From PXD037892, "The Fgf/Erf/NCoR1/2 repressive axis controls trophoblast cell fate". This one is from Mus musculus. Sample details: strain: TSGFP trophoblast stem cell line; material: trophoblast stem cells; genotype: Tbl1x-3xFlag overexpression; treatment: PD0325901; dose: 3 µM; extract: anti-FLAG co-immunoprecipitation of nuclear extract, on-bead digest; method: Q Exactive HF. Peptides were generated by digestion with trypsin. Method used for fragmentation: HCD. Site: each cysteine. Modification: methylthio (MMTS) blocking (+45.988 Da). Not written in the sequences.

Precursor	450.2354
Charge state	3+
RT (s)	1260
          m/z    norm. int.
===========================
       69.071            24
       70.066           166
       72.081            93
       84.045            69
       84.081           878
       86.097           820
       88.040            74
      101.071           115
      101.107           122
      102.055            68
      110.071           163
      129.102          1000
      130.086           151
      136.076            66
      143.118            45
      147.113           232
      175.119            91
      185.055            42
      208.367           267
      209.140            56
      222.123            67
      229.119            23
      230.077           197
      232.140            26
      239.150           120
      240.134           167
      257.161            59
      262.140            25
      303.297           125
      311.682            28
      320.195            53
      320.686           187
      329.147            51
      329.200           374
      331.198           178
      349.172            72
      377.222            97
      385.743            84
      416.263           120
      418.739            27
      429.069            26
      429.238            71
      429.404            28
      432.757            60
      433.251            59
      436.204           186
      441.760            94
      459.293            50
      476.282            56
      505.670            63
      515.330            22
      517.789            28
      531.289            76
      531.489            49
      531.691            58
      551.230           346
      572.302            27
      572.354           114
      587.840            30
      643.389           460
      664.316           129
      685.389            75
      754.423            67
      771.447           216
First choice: KKEEGIIDSSDK
Match probability: 99%
Modified residues: none; Formula: C56H97N15O23; Bond coverage: 8 of 11; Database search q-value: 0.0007; From protein: Eukaryotic translation initiation factor 5 (Eif5, P59325); Position in protein: 248-259; Measured neutral mass: 1347.684 Da
Interpreted peaks: 84.05 = imm E-H2O, 84.08 = imm K-NH3, 86.10 = imm L/I, 88.04 = imm D, 101.11 = a1, 102.06 = imm E, 129.10 = b2²⁺, 130.09 = y1-NH3, 147.11 = y1, 262.14 = y2, 349.17 = y3, 436.20 = y4, 551.23 = y5, 572.30 = b5, 664.32 = y6, 685.39 = b6
Probably mixed in: KQAGVAIGR (2+), giving 175.12 = y1, 232.14 = y2, 257.16 = b2, 416.26 = y4, 515.33 = y5, 572.35 = y6, 643.39 = y7, 771.45 = y8